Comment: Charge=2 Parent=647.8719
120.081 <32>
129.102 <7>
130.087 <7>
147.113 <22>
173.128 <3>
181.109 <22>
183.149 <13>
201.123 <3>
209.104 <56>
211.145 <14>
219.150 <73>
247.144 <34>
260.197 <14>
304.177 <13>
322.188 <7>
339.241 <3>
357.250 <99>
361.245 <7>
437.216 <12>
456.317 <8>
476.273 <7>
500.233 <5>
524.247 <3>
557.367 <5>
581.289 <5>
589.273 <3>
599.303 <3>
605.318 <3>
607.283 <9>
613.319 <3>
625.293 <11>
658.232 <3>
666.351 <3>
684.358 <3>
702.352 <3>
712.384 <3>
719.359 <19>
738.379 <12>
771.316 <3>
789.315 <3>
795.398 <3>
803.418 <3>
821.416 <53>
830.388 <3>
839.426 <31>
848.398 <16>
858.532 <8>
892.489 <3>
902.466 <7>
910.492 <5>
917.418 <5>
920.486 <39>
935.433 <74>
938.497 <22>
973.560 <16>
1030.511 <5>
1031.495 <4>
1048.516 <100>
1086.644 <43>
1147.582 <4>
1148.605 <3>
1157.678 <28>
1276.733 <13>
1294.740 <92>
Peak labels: 357.25 = y3, 1294.74 = precursor, 209.10 = b2, 821.42 = b8-18, 1086.64 = y10, 920.49 = b9-18, 839.43 = b8, 1157.68 = y11, 938.50 = b9, 181.11 = a2, 147.11 = y1, 973.56 = y9, 260.20 = y2, 211.15 = int. PL, 183.15 = int. PL-28, 304.18 = b3-18, 738.38 = b7, 437.22 = b4, 625.29 = b6, 607.28 = b6-18, 858.53 = y8, 456.32 = y4, 129.10 = y1-18, 130.09 = y1-17, 322.19 = b3, 557.37 = y5, 201.12 = int. TV, 339.24 = y3-18, 524.25 = b5, 173.13 = int. TV-28
Putative IDs: {"HALDSTITVPLK": "almost certain, 99%"}
PTMs: none
Elemental formula: C58H99N15O18
Monoisotopic mass: 1293.7293 Da
Precursor mass error: -0.0 ppm
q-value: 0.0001
Species: Trichoplusia ni
Neutral mass: 1293.729 Da
Order not shown by the fragments: none

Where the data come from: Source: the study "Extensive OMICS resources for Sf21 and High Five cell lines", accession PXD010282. Species listed for the study: Spodoptera frugiperda and Trichoplusia ni. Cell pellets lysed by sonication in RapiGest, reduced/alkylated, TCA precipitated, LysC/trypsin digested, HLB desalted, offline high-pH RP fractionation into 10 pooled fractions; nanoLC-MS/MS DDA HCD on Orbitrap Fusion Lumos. Recorded for this sample: strain: High Five; material: cells; extract: tryptic peptides, high pH reversed-phase prefractionated; method: MaxQuant Andromeda peak list, HCD FTMS. Protease: trypsin. Fragments with a clear isotope pattern were recalculated as singly charged ions.